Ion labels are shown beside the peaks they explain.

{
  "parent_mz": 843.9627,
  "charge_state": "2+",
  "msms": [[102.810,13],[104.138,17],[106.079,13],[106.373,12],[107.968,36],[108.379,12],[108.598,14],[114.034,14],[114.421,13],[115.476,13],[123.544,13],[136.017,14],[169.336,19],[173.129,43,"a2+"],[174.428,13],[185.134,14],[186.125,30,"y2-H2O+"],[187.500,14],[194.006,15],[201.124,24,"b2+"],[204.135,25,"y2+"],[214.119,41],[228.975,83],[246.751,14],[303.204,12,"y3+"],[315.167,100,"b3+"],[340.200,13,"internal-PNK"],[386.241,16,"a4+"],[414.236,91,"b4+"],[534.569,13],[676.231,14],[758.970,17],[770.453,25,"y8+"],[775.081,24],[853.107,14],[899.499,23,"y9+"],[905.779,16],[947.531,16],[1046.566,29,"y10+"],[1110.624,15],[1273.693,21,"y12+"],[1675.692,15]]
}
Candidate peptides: {"TVNVVQFEPNKGAVGK": "99%"}
PTMs: none; Molecular formula: C75H123N21O23; Calculated mass: 1685.9101 Da; Bonds covered: 8 of 15; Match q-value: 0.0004; Taxon: Mus musculus; Order not fixed by the main ion series: T1-V2, V5-Q6, P9-A13, G15-K16

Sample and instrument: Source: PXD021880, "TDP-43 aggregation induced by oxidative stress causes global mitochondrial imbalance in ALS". Sampled organism(s): Mus musculus. Digest: trypsin. Analysis was carried out on Q Exactive HF. These are deconvoluted peaks, so an ion of higher charge, the precursor included, can appear at its 1+ m/z.